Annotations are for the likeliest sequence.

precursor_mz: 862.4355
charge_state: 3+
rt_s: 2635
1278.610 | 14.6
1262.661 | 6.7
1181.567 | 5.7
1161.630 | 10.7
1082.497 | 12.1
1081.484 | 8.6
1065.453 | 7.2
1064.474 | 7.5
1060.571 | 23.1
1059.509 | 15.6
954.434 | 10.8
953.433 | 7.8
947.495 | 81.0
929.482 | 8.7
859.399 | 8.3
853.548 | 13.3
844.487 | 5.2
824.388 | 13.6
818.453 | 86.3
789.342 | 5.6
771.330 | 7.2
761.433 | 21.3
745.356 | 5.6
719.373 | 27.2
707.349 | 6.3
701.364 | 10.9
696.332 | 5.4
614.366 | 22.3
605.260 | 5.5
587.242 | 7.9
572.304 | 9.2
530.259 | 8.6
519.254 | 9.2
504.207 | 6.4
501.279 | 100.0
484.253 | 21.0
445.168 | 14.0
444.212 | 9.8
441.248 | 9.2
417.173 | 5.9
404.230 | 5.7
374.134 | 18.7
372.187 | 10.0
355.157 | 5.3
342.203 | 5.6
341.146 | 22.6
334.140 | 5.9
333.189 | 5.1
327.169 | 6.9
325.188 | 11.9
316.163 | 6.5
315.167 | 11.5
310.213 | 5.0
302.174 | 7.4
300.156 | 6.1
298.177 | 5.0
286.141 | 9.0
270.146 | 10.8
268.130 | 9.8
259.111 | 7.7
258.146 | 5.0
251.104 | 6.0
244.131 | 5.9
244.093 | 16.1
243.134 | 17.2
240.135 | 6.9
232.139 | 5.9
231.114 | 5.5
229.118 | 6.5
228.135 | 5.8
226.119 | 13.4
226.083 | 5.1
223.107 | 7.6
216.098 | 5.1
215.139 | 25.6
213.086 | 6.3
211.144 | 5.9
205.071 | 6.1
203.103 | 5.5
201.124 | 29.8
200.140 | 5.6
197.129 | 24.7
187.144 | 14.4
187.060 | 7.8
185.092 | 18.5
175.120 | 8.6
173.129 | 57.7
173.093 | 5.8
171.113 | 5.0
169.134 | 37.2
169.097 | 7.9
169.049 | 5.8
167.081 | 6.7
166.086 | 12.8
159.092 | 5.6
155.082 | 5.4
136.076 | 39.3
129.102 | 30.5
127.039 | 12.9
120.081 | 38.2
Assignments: y1 +R at 175.120, y2 +G at 232.139, y3 +T at 333.189, y4 +A at 404.230, y5 +P at 501.279, y6 +I at 614.366, y7 +F at 761.433, y8 +G at 818.453, y9 +E at 947.495, y10 +I at 1060.571, y11 +T at 1161.630, y12 +T at 1262.661, b2 +TV at 201.124, b3 +N at 315.167, b4 +E at 444.212, b5 +K at 572.304, b6 +F at 719.373, b10 at 1059.509, b10++ at 530.259, y3-NH3 at 316.163, y5-NH3 at 484.253, y9-H2O at 929.482, b6-H2O at 701.364, a2 at 173.129, internal-PG at 155.082, internal-PA at 169.097, internal-AT at 173.093, internal-TT-H2O at 185.092, internal-TI-CO at 187.144, internal-TI-H2O at 197.129, internal-TT at 203.103, internal-IP at 211.144, internal-TI at 215.139, internal-NE-CO at 216.098, internal-NE-H2O at 226.083, internal-PGA at 226.119, internal-EK-H2O at 240.135, internal-IE at 243.134, internal-NE at 244.093, internal-EK at 258.146, internal-PAT at 270.146, internal-IEG at 300.156, internal-PATG at 327.169, internal-EGF at 334.140, internal-PGAD at 341.146, internal-NEK at 372.187, internal-PGADY at 504.207, internal-NEKF at 519.254, internal-PGADYT at 605.260, immonium F at 120.081, immonium Y at 136.076
Sequence: TVNEKFPGADYTTTIEGFIPATGR, 0.99
Modified residues: none
Monoisotopic mass: 2584.2809 Da
Mass error: +1.4 ppm
Share of listed intensity explained: 68%
Bond coverage: 18 of 23
Precursor neutral mass: 2584.285 Da
Order not fixed by the main ion series: T1-V2, P7-D10, Y11-T12

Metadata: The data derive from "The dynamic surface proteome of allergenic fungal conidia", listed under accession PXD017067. Peptides were produced with trypsin as the protease. Note that the instrument was Q Exactive.